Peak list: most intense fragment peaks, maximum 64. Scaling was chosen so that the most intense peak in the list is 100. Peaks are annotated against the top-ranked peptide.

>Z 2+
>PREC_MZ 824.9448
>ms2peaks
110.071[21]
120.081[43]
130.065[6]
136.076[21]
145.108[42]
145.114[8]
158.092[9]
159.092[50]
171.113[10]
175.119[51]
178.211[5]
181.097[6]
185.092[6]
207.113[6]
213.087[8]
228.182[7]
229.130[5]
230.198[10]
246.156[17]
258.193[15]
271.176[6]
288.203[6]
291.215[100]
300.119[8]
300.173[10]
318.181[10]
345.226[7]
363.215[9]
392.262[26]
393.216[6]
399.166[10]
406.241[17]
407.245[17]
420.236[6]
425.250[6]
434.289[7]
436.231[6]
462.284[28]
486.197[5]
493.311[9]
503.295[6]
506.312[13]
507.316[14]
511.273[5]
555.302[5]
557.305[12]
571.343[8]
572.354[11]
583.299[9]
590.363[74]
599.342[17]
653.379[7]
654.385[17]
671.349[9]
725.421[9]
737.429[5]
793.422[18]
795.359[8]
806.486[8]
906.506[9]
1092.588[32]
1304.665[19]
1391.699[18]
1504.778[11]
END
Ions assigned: y1 at 175.119; y2 at 288.203; y7 at 793.422; y8 at 906.506; y9 at 1092.588; y11 at 1304.665; y12 at 1391.699; b1 at 258.193; b2 at 345.226; b4 at 557.305; y1-NH3 at 158.092; y2-NH3 at 271.176; a1 at 230.198; internal-SPD at 300.119; internal-PDW at 399.166; internal-SPDW at 486.197; Imm-W at 159.092; cleaved tag at 145.108
Candidate: (itraq4)-ISPDWISSMSIIR
Estimated probability: 99%
PTMs: an iTRAQ 4-plex tag on the N-terminus
Calculated monoisotopic mass: 1647.8776 Da
Error: -1.6 ppm
Explained intensity: 33%
Backbone bonds with an ion: 7 of 12
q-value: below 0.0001
Protein: WD repeat-containing protein 7 (Wdr7, Q920I9)
Position in protein: 156-168
Species: Mus musculus
Order taken from the database: P3-D4, S7-I11

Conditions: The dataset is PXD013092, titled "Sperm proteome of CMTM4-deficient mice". Sample from Mus musculus. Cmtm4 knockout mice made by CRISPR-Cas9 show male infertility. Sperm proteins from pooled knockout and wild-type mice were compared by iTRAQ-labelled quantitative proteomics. Sample conditions: material: sperm; itraq mix: Cmtm4 knockout and wild type. The peptides come from proteins digested with trypsin. Acquisition was done on Q Exactive.